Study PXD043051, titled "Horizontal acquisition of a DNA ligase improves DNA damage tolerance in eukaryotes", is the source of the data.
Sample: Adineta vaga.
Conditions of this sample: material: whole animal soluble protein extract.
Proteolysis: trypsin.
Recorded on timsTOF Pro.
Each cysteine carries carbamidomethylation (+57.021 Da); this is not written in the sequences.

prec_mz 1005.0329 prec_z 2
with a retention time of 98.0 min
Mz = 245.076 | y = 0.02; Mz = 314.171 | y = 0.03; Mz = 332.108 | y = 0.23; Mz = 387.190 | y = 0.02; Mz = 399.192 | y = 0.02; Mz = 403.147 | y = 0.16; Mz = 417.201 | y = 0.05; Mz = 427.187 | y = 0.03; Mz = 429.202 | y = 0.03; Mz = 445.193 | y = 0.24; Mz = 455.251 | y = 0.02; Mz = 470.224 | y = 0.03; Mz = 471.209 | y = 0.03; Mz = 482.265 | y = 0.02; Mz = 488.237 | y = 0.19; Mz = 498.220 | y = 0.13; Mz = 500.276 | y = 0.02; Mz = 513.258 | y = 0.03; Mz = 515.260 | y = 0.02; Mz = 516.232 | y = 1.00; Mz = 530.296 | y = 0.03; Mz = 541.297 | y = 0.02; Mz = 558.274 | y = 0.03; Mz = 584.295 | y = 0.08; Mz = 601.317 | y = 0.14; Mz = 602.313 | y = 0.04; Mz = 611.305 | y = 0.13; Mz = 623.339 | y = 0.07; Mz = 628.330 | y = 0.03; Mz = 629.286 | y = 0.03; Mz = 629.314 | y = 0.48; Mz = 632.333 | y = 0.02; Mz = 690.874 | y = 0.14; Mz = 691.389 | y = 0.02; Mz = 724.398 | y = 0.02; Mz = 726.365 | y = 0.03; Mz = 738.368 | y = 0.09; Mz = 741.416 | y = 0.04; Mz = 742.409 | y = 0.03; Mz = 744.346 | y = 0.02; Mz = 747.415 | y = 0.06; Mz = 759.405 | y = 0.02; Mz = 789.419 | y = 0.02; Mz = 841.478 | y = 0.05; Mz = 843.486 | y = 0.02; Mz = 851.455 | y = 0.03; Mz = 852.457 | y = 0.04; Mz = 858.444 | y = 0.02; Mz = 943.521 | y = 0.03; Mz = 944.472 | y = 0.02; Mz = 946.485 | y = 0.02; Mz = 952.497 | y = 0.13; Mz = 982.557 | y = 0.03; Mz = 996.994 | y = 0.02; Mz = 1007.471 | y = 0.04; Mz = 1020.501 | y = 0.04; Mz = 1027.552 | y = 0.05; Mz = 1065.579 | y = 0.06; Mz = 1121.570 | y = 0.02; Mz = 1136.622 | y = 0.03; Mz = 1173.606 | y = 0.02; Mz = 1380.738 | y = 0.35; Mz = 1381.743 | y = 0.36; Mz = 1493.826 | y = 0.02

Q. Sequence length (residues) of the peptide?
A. A total of 18 residues.

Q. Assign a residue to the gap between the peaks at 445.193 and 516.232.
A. The gap is 71.039, which matches alanine (A), residue mass 71.037.

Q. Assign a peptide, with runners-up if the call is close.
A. SDEIAIPFAITIDFDTLK
Certainty: 0.99

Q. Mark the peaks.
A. 245.076 -> internal DE | 314.171 -> internal EIA | 332.108 -> b3 | 417.201 -> a4 | 427.187 -> b4-H2O | 445.193 -> b4 | 488.237 -> a5 | 498.220 -> b5-H2O | 516.232 -> b5 | 530.296 -> internal PFAIT | 601.317 -> a6 | 611.305 -> b6-H2O | 623.339 -> y5 | 629.314 -> b6 | 690.874 -> y12++ | 726.365 -> b7 | 738.368 -> y6 | 747.415 -> y13++ | 851.455 -> y7 | 944.472 -> b9 | 952.497 -> y8 | 1065.579 -> y9 | 1136.622 -> y10 | 1380.738 -> y12 | 1381.743 -> y12 iso1 | 1493.826 -> y13

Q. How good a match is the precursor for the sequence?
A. Error +5.4 ppm vs. calculated m/z 1005.0275.

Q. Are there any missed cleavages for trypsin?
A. No, none.